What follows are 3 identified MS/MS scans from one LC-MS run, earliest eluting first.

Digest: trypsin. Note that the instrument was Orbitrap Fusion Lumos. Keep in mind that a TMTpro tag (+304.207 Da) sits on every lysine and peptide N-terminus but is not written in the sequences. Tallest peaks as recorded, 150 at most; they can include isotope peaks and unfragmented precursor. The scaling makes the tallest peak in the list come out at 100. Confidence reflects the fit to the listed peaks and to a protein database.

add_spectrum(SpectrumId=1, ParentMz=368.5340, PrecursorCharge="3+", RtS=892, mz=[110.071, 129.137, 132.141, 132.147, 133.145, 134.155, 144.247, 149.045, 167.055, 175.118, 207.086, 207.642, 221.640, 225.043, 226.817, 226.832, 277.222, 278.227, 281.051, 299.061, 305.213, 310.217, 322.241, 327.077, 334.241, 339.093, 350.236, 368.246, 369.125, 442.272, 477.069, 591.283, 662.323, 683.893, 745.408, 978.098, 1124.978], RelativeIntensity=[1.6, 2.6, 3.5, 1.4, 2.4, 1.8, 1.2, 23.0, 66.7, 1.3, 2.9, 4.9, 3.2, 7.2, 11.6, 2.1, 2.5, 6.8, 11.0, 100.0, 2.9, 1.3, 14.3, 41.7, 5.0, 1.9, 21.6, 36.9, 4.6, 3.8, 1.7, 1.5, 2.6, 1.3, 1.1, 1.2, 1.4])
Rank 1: HAGNSGTR
Confidence in the match: 90%
Close rivals: -
PTMs: only the fixed ones
Formula: C38[13C]7H75N15[15N]2O15
Monoisotopic mass: 1102.5804 Da
Matched intensity: 7%
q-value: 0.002
Fragment assignments:
175.12 y1
591.28 y6
662.32 y7
442.27 b1
221.64 b1++
110.07 imm. H
305.21 intact tag
129.14 tag reporter
132.14 tag reporter
132.15 tag reporter
133.15 tag reporter
134.16 tag reporter

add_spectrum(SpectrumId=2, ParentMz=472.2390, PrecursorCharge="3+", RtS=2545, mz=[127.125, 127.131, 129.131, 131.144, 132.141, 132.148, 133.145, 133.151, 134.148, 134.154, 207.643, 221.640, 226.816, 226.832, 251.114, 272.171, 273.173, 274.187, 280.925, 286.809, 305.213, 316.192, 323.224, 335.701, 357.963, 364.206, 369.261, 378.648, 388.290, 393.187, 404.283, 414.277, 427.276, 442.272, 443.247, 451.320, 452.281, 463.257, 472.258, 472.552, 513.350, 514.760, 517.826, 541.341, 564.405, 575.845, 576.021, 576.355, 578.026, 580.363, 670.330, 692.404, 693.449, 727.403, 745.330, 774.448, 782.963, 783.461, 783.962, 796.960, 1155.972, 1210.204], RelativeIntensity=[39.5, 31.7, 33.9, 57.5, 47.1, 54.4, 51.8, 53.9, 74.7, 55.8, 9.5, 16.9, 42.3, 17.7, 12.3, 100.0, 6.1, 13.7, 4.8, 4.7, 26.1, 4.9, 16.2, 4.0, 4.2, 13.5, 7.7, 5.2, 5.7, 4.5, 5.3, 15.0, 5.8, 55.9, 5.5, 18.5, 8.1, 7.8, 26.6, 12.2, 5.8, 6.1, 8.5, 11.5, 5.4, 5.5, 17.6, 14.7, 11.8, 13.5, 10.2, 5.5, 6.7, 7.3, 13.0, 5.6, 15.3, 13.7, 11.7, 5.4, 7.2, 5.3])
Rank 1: HVEGWDDPR
Confidence in the match: 99%
Close rivals: -
PTMs: only the fixed ones
Formula: C56[13C]7H92N16[15N]2O19
Monoisotopic mass: 1413.6962 Da
Matched intensity: 65%
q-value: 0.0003
Fragment assignments:
272.17 y2
745.33 y6
442.27 b1
221.64 b1++
541.34 b2
727.40 b4
364.21 b4++
514.76 b6++
414.28 a1
513.35 a2
305.21 intact tag
127.13 tag reporter
127.13 tag reporter
129.13 tag reporter
131.14 tag reporter
132.14 tag reporter
132.15 tag reporter
133.15 tag reporter
133.15 tag reporter
134.15 tag reporter
134.15 tag reporter
273.17 y2 isotope

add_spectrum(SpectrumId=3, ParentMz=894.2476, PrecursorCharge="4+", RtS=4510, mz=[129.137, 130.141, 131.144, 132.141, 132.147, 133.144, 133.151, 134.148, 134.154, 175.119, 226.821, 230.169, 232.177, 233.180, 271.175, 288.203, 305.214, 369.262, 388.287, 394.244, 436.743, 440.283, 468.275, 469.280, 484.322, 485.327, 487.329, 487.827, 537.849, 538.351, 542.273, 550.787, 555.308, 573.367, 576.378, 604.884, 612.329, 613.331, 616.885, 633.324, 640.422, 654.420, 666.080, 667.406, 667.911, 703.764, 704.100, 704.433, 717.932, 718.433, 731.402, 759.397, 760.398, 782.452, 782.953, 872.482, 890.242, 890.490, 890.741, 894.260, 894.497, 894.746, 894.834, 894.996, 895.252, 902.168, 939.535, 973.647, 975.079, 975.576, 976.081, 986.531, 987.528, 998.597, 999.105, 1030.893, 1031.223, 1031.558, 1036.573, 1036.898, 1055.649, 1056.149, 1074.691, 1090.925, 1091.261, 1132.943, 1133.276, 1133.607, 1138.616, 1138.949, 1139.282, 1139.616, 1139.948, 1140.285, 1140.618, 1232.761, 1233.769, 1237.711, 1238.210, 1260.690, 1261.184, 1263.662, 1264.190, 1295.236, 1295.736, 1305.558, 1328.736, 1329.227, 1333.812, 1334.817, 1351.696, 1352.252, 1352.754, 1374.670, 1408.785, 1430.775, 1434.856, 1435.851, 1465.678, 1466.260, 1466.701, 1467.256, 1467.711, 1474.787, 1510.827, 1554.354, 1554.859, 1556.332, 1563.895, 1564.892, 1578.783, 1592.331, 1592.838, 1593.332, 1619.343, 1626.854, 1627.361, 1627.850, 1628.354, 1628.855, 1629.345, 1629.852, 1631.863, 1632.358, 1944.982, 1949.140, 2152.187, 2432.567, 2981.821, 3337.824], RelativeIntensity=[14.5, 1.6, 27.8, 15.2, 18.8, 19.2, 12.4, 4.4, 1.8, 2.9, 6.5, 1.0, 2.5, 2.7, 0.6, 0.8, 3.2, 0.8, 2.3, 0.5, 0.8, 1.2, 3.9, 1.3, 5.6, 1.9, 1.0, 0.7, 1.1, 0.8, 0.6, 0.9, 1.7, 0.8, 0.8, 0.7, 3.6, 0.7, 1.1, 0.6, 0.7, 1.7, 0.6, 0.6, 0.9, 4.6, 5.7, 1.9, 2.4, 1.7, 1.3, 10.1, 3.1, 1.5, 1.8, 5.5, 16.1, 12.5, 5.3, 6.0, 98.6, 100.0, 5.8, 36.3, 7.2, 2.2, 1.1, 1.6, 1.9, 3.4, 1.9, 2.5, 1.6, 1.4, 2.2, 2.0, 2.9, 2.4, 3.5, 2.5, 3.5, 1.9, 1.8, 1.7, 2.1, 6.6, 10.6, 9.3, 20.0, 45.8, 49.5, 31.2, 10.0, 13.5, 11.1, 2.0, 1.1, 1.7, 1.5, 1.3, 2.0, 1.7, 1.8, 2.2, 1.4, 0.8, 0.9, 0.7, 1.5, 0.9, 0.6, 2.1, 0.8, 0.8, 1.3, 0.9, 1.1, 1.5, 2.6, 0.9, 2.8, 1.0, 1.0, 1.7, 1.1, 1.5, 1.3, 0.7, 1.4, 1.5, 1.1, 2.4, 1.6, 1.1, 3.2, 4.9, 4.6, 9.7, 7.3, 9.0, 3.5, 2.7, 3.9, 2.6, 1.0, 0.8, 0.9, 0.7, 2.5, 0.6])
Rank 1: YSGFLNNYSDLKETTSATGKPVLR
Confidence in the match: 99%
Close rivals: -
PTMs: only the fixed ones
Formula: C142[13C]21H260N34[15N]6O48
Monoisotopic mass: 3572.9660 Da
Matched intensity: 26%
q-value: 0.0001
Fragment assignments:
175.12 y1
288.20 y2
484.32 y4
973.65 y6
487.33 y6++
1074.69 y7
537.85 y7++
573.37 y8++
1232.76 y9
616.89 y9++
1333.81 y10
667.41 y10++
1434.86 y11
717.93 y11++
1563.90 y12
782.45 y12++
998.60 y13++
666.08 y13+++
703.76 y14+++
1237.71 y17++
468.28 b1
555.31 b2
612.33 b3
759.40 b4
872.48 b5
986.53 b6
1465.68 b10
1578.78 b11
1030.89 b20+++
271.18 y2-NH3
369.26 y3-H2O
440.28 a1
731.40 a4
305.21 intact tag
129.14 tag reporter
130.14 tag reporter
131.14 tag reporter
132.14 tag reporter
132.15 tag reporter
133.14 tag reporter
133.15 tag reporter
134.15 tag reporter
134.15 tag reporter
469.28 b1 isotope
485.33 y4 isotope
487.83 y6++ isotope
538.35 y7++ isotope
613.33 b3 isotope
667.91 y10++ isotope
704.10 y14+++ isotope
704.43 y14+++ 2nd isotope
718.43 y11++ isotope
760.40 b4 isotope
782.95 y12++ isotope
987.53 b6 isotope
999.11 y13++ isotope
1031.22 b20+++ isotope
1031.56 b20+++ 2nd isotope
1233.77 y9 isotope
1238.21 y17++ isotope
1334.82 y10 isotope
1435.85 y11 isotope
1564.89 y12 isotope